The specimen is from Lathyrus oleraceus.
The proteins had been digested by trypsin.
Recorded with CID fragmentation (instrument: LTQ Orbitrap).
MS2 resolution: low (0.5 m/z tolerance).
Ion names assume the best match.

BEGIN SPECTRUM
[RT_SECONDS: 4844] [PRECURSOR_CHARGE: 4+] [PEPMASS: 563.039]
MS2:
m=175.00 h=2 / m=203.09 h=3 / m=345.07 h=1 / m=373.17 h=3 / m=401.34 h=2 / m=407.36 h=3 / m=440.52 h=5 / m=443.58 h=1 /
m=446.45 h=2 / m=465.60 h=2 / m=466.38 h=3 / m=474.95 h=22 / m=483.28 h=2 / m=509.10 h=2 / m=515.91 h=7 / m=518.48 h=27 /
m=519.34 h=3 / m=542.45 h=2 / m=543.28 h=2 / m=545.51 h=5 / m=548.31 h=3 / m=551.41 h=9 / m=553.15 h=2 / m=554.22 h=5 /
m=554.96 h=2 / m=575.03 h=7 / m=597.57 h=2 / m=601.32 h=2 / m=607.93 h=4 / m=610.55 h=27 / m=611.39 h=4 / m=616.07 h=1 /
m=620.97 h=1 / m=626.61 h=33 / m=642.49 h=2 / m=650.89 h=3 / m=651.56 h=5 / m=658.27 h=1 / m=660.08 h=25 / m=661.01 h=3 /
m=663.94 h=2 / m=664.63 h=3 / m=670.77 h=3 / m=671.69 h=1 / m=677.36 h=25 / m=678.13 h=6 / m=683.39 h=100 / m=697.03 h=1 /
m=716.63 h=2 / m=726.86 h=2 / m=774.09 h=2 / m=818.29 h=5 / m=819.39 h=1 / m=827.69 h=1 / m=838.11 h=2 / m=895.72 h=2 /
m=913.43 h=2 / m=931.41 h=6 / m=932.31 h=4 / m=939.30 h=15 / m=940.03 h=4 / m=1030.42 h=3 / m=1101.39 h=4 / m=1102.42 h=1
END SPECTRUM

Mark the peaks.
474.95 = y10 2+ | 518.48 = y11 2+ | 610.55 = y13 2+ | 660.08 = y14 2+ | 716.63 = y15 2+ | 774.09 = y16 2+ | 626.61 = y19 3+ | 683.39 = y21 3+ | 203.09 = b2 | 373.17 = b4 | 818.29 = b8 | 1030.42 = b10 | 1101.39 = b11 | 551.41 = b11 2+ | 607.93 = b12 2+ | 670.77 = b14-H2O 2+ | 677.36 = y21-H2O 3+ or y21-NH3 3+ | 819.39 = b8 M+1 | 1102.42 = b11 M+1

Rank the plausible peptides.
AMGLSDQDIVALSGGHTIGAAHK
Match confidence: secure

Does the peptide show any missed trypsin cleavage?
It has none.